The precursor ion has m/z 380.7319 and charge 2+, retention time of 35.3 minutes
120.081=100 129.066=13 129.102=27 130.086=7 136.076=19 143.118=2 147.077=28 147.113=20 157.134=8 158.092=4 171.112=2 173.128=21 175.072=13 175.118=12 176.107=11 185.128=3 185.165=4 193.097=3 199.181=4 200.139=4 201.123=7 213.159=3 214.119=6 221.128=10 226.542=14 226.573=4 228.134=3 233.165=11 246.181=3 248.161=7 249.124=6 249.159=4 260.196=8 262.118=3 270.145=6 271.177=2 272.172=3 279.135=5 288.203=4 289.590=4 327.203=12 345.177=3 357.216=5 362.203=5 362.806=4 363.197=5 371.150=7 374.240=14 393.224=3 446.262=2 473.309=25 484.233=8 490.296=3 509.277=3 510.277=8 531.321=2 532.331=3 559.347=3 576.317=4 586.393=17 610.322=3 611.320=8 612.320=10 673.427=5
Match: SSLVNLK (prob. 99%)
Modifications: none | Molecular formula: C33H61N9O11 | Calculated mass: 759.4491 Da | Error: +0.3 ppm | Matched intensity: 32% | Cleavages seen: 6 of 6 | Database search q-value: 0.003 | Protein: SLH domain-containing protein (CBS1_07150, A0AAE5XC89) | Position in protein: 79-85 | Species: Fervidobacterium changbaicum | Peptide ends: one end was not made by the enzyme | Residues the ladder does not order: none
Annotated peaks: y1 = 147.113 | y2 = 260.196 | y3 = 374.240 | y4 = 473.309 | y5 = 586.393 | y6 = 673.427 | b2 = 175.072 | y1-H2O = 129.102 | y1-NH3 = 130.086 | y3-NH3 = 357.216 | b3-H2O = 270.145 | a2 = 147.077 | int. LVN = 327.203

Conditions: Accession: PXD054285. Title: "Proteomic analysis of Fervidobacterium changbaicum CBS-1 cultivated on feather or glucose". The sample was prepared from Fervidobacterium changbaicum. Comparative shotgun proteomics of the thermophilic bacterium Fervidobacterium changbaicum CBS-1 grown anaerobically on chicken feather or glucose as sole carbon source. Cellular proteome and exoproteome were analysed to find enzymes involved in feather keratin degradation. Protease: trypsin. Mass spectrometer used: Orbitrap Exploris 480.